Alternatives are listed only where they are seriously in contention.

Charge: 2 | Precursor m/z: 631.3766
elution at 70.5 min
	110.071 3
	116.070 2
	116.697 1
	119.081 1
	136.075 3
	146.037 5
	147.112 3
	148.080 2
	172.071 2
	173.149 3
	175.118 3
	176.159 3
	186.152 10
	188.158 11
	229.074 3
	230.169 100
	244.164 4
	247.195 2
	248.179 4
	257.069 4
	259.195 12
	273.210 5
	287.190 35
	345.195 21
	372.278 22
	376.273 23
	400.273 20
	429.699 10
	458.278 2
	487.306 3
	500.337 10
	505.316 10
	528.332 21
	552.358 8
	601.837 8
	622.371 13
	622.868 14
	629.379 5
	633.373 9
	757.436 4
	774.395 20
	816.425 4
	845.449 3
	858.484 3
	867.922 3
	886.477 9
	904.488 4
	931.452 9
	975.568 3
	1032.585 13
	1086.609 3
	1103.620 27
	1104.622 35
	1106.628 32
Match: (+229.16)-GLQTQEK(+229.16)
Estimated confidence: almost certain, 99%
PTMs: a TMT 6/10/11-plex tag on the N-terminus and a TMT 6/10/11-plex tag on K7
Formula: C49[13C]8H98N12[15N]2O17
Monoisotopic mass: 1260.7443 Da
Intensity explained: 54%
Bond coverage: 6 of 6
Precursor neutral mass: 1260.739 Da
Peak identities: 230.169: tag ion; 259.195: a1; 287.190: b1; 372.278: a2; 376.273: y1; 400.273: b2; 487.306: y2-H2O; 500.337: a3; 505.316: y2; 528.332: b3; 622.371: prec-H2O(2+); 622.868: prec-NH3(2+); 629.379: b4; 633.373: y3; 757.436: b5; 845.449: y5-NH3; 858.484: a6; 886.477: b6; 975.568: y6

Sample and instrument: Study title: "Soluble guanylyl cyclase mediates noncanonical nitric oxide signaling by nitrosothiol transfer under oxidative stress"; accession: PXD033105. Species listed for the study: Mus musculus and Rattus norvegicus. The protease here was trypsin. The mass spectrometer was Q Exactive HF.